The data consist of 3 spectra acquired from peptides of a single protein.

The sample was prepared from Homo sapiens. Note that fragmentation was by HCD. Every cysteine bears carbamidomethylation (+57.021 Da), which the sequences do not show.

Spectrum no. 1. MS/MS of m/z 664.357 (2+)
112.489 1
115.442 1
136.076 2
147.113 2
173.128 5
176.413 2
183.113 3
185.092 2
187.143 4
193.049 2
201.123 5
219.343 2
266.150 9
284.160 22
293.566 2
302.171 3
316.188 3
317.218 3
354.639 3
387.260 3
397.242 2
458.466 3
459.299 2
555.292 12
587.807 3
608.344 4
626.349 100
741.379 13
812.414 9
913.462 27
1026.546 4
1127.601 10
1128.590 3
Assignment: VTTLTADPPDGIK, probability 99%
Peaks accounted for:
- 147.113: y1
- 173.128: a2
- 183.113: b2-H2O
- 201.123: b2
- 284.160: b3-H2O
- 302.171: b3
- 316.188: TTL internal
- 317.218: y3
- 397.242: b4-H2O
- 555.292: y11-H2O^2+
- 608.344: y6-H2O
- 626.349: y6
- 741.379: y7
- 812.414: y8
- 913.462: y9
- 1026.546: y10
- 1127.601: y11

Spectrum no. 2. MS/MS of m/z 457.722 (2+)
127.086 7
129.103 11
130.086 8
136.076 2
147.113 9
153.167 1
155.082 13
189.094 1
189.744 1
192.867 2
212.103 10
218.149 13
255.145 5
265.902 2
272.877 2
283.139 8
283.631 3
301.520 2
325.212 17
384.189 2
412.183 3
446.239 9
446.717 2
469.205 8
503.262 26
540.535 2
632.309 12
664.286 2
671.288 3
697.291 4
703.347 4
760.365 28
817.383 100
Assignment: PGGAEGPMAK, probability 99%
Peaks accounted for:
- 127.086: a2
- 129.103: y1-H2O
- 130.086: y1-NH3
- 147.113: y1
- 155.082: b2
- 212.103: b3
- 218.149: y2
- 255.145: a4
- 283.139: b4
- 384.189: a5
- 412.183: b5
- 446.239: y4
- 469.205: b6
- 503.262: y5
- 632.309: y6
- 697.291: b8
- 703.347: y7
- 760.365: y8
- 817.383: y9

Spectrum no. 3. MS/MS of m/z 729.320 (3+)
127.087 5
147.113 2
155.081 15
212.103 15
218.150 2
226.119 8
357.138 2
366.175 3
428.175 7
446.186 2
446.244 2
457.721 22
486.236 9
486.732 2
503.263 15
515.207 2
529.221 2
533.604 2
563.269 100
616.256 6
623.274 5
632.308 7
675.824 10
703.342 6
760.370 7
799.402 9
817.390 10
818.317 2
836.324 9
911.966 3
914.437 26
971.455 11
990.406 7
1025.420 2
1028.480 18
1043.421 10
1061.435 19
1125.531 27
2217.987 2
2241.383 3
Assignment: SGTEASSTDPGAPGGPGGAEGPMAK, probability 90%
Peaks accounted for:
- 127.087: PG-CO internal
- 147.113: y1
- 155.081: PG internal
- 212.103: PGG internal
- 218.150: y2
- 226.119: PGA internal
- 357.138: b4-H2O
- 366.175: PGGPG internal
- 428.175: b5-H2O
- 446.186: b5
- 446.244: y4
- 457.721: y10^2+
- 486.236: y11^2+
- 503.263: y5
- 515.207: b6-H2O
- 563.269: y13^2+
- 632.308: y6
- 675.824: y16^2+
- 703.342: y7
- 760.370: y8
- 817.390: y9
- 818.317: b9-H2O
- 836.324: b9
- 914.437: y10
- 971.455: y11
- 990.406: b11
- 1028.480: y12
- 1043.421: b12-H2O
- 1061.435: b12
- 1125.531: y13

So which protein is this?
Ubiquitin-conjugating enzyme E2 S (UBE2S, Q16763).

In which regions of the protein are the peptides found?
VTTLTADPPDGIK (20-32), SGTEASSTDPGAPGGPGGAEGPMAK (173-197), PGGAEGPMAK (188-197).

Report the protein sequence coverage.
The coverage comes to 38 of 222 residues, or 17%.